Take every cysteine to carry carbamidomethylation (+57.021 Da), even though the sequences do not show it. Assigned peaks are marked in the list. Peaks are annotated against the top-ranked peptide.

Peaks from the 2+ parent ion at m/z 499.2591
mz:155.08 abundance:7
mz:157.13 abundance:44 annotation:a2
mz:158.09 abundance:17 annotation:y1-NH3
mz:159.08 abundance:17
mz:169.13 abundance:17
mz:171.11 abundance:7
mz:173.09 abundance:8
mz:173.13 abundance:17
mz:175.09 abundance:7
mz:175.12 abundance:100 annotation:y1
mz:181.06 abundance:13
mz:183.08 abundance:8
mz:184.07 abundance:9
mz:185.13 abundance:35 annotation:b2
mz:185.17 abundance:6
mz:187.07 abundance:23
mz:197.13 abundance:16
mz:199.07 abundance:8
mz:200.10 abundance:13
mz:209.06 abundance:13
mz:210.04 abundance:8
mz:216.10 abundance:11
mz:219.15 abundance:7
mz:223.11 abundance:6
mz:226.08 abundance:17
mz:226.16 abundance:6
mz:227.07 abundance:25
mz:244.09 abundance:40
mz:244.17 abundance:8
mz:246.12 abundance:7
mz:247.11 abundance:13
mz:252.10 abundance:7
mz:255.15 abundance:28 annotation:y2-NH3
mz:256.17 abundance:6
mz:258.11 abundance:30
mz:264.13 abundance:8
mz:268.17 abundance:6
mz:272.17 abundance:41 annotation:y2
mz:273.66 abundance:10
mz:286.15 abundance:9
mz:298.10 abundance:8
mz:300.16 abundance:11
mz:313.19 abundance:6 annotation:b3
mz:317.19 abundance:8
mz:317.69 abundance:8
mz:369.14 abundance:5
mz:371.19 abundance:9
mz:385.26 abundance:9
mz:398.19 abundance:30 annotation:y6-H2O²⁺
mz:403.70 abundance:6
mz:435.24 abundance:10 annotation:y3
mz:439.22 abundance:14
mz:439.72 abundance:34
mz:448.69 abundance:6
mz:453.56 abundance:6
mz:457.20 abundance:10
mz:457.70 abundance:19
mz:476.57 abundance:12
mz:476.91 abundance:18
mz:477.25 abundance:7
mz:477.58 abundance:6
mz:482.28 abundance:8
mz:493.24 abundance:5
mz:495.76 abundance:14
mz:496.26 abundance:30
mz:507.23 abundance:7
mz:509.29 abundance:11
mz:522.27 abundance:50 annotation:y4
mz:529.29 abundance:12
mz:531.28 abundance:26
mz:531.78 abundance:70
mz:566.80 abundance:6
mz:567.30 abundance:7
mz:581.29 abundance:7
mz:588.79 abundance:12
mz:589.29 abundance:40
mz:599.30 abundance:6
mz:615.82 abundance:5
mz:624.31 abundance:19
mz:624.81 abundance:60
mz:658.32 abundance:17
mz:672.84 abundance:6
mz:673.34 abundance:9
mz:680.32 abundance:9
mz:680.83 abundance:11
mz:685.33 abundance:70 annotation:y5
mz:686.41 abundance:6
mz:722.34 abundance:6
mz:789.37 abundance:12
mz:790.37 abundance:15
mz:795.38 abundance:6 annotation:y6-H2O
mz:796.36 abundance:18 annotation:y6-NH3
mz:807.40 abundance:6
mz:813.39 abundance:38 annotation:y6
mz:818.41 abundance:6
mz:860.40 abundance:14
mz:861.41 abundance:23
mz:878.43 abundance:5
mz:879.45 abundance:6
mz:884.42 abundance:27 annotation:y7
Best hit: LAQYSYPR, almost certain, 99%
PTMs: none | Error: +0.8 ppm | Explained intensity: 32% | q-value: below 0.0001 | Protein: Acetyl-coenzyme A synthetase (acsA, Q5LPQ7) | Protein positions: 470-477 | Protein's organism: Ruegeria pomeroyi | Order not shown by the fragments: none

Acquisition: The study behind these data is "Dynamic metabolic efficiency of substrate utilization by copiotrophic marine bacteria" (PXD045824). Species listed for the study: Alteromonas macleodii and Ruegeria pomeroyi DSS-3. The sample: strain: DSS-3; material: cells; medium: glucose + acetate. Proteolysis: trypsin. Spectrometer: Orbitrap Fusion.